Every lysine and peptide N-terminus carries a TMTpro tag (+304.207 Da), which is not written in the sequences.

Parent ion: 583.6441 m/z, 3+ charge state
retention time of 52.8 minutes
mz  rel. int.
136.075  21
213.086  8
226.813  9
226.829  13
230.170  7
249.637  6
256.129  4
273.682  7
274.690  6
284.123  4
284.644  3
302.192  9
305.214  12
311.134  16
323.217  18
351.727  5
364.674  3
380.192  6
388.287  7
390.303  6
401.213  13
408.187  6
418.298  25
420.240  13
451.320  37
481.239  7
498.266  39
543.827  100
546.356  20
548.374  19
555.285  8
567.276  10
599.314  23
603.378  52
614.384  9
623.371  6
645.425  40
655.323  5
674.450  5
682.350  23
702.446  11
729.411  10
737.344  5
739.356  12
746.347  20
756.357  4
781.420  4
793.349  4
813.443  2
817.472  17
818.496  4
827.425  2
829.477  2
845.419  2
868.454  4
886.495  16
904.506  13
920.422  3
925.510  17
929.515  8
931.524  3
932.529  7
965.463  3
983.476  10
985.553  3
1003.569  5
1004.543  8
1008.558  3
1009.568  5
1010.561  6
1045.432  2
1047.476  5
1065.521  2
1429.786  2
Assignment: LQGVDSVM[Oxidation]TPPER
Certainty: firm
Calculated monoisotopic mass: 1747.9099 Da
Bond coverage: 10 of 12
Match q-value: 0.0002
Precursor neutral mass: 1747.910 Da
Order not shown by the fragments: P11-R13
Annotation:
y4++: 249.637
intact tag: 305.214
y6-H2O++: 364.674
a1+: 390.303
y3+: 401.213
b1+: 418.298
y4-NH3+: 481.239
y4+: 498.266
b2+: 546.356
y5+: 599.314
b3+: 603.378
a4+: 674.450
y6-CH4SO+: 682.350
b4+: 702.446
y6+: 746.347
y7-CH4SO+: 781.420
b5+: 817.472
y7+: 845.419
y8-CH4SO+: 868.454
b6-H2O+: 886.495
b6+: 904.506
y9-CH4SO+: 983.476
b7-H2O+: 985.553
b7+: 1003.569
y9+: 1047.476

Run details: The digesting enzyme was trypsin. The spectra were recorded on Orbitrap Fusion Lumos.